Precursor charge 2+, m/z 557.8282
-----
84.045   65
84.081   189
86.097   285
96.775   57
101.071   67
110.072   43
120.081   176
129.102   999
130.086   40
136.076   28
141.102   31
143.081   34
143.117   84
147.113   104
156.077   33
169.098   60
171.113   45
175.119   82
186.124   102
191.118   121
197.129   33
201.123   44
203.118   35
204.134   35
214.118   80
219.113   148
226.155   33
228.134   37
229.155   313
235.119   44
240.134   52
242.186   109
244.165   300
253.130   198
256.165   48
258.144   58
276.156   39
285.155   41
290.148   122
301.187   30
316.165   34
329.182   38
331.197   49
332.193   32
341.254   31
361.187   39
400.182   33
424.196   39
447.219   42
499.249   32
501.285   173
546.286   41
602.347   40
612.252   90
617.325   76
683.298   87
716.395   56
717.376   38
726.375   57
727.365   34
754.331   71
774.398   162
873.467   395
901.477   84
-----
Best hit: IKVGDNLVEK (0.99)
PTMs: none | Calculated monoisotopic mass: 1113.6394 Da | Error: +2.2 ppm | Bond coverage: 7 of 9 | Observed mass: 1113.642 Da | Residues the ladder does not order: N6-V8
Assigned peaks: 84.045 [imm E-H2O], 84.081 [imm K-NH3], 86.097 [imm L/I], 129.102 [y1-H2O], 130.086 [y1-NH3], 147.113 [y1], 242.186 [b2], 258.144 [y2-H2O], 276.156 [y2], 341.254 [b3], 400.182 [internal GDNL], 501.285 [y9^2+], 602.347 [y5], 717.376 [y6], 774.398 [y7], 873.467 [y8]

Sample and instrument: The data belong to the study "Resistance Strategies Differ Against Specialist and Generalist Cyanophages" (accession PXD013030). Recorded for this sample: organism: Synechococcus; treatment: cyanophage infection. Peptides were generated by digestion with trypsin. Acquisition details: instrument Q Exactive, fragmentation HCD.